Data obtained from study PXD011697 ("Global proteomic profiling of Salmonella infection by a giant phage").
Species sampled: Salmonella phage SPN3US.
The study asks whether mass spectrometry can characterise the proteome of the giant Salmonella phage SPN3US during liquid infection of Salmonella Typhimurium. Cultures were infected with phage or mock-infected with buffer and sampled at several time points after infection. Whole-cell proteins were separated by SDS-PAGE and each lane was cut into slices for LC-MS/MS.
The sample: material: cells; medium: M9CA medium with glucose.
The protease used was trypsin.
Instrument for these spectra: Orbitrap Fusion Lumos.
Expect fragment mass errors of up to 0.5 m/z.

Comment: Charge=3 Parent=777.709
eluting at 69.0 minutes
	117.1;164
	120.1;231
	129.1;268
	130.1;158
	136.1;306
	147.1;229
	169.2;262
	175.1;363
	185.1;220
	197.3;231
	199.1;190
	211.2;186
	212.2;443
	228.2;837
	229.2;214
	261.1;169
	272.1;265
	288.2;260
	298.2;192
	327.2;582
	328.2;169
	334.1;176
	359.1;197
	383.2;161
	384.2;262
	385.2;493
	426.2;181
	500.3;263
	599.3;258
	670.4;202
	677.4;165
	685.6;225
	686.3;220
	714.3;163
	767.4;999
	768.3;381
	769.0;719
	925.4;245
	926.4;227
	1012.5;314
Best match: VQVVMSDMAPNM(ox)SGTPAVDIPR [55%]; VQVVMSDM(ox)APNMSGTPAVDIPR [25%]; VQVVM(ox)SDMAPNMSGTPAVDIPR [20%]
Matched peaks, taking the likeliest candidate:
  767.4 y(7)
  228.2 b(2)
  327.2 b(3)
  385.2 y(3)
  768.3 y(7) isotope
  175.1 y(1)
  1012.5 y(10)
  272.1 y(2)
  500.3 y(4)
  384.2 y(7) 2+
  599.3 y(5)
  925.4 y(9)
  686.3 y(13) 2+
  670.4 y(6)
  426.2 b(4)